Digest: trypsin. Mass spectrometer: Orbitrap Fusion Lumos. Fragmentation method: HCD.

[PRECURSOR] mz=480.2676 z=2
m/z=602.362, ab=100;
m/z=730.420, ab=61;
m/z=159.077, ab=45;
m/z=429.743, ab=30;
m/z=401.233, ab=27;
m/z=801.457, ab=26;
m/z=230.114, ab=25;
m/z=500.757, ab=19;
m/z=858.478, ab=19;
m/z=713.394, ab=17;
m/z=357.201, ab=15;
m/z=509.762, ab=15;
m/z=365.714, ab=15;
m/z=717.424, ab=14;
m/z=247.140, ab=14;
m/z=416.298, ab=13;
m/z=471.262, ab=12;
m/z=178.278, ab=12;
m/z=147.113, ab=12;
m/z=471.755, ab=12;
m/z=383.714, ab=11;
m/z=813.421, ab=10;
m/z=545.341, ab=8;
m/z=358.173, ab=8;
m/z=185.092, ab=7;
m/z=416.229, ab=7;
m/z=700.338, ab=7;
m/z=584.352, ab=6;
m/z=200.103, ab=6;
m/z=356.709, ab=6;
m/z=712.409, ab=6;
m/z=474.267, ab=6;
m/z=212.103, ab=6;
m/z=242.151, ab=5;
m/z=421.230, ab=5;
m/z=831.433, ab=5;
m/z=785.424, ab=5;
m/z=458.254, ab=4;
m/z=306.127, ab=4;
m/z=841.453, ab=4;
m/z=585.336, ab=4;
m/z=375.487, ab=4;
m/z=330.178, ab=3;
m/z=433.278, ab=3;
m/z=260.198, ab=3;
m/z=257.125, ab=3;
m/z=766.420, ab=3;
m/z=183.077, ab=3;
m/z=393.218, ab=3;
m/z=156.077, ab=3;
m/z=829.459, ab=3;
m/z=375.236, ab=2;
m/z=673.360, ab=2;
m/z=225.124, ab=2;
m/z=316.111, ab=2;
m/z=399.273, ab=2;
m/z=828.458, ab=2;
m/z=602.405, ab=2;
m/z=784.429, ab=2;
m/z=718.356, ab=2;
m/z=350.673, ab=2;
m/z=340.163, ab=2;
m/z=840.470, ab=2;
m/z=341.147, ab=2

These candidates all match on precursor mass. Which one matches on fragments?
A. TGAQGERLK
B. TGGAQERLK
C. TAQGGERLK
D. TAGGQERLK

A, which is TGAQGERLK. b and y ions matched in the spectrum: 17 for A, 12 for B, 11 for C and 12 for D.

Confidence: confident, 99%
Fragment annotation: y1 = 147.11; y2 = 260.20; y3 = 416.30; y4 = 545.34; y5 = 602.36; y6 = 730.42; y6^2 = 365.71; y7 = 801.46; y7^2 = 401.23; y8 = 858.48; y8^2 = 429.74; b2 = 159.08; b3 = 230.11; b4 = 358.17; b7 = 700.34; b7^2 = 350.67; b8 = 813.42; y3-NH3 = 399.27; y5-H2O = 584.35; y5-NH3 = 585.34; y6-H2O = 712.41; y6-NH3 = 713.39; y6-H2O^2 = 356.71; y6-NH3^2 = 357.20; y7-NH3 = 784.43; y8-H2O = 840.47; y8-NH3 = 841.45; y8-NH3^2 = 421.23; b3-H2O = 212.10; b4-H2O = 340.16; b4-NH3 = 341.15; a4 = 330.18; a8 = 785.42; precursor-H2O^2 = 471.26; precursor-NH3^2 = 471.76; int. AQ = 200.10; int. GAQ = 257.13